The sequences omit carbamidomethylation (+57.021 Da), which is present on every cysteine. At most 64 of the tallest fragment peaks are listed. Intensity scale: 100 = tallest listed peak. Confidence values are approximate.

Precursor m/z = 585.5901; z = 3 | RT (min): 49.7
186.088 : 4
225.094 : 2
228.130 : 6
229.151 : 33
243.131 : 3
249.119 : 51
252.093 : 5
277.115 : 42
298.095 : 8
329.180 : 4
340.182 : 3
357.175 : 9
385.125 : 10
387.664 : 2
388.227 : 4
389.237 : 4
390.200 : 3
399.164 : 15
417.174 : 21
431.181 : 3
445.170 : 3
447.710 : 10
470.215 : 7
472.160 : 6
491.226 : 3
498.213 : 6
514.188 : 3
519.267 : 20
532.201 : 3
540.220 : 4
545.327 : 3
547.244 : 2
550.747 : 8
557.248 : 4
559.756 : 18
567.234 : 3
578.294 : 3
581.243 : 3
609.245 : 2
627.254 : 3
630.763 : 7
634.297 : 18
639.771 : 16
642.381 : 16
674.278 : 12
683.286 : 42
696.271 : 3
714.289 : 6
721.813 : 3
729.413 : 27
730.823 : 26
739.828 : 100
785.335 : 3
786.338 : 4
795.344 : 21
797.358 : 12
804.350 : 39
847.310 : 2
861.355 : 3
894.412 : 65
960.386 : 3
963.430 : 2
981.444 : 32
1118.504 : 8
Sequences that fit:
1. FELSCHSPYDMNVR (99%)
Chemical formula: C75H111N21O24S2 | Error: -3.8 ppm | Backbone bonds with an ion: 11 of 13 | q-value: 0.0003 | Organism: Pseudomonas phage
Fragment annotation: b2 (277.12); internal CH (298.10); internal SCH (385.13); b6^2 (387.66); y3 (388.23); b3 (390.20); b7^2 (431.18); y7^2 (447.71); internal SCHS (472.16); y8^2 (491.23); internal LSCH (498.21); y4 (519.27); y9-H2O^2 (550.75); y9^2 (559.76); y10-H2O^2 (630.76); y5 (634.30); y10^2 (639.77); y11-H2O^2 (674.28); y11^2 (683.29); y12-H2O^2 (730.82); y12^2 (739.83); y13-H2O^2 (795.34); y6 (797.36); y13^2 (804.35); b7 (861.36); y7 (894.41); y8-H2O (963.43); y8 (981.44); y9 (1118.50)

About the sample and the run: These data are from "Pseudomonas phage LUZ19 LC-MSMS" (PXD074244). Material from Pseudomonas phage LUZ19 was analysed. Enzymatic digestion was performed using trypsin. MS instrument: impact II.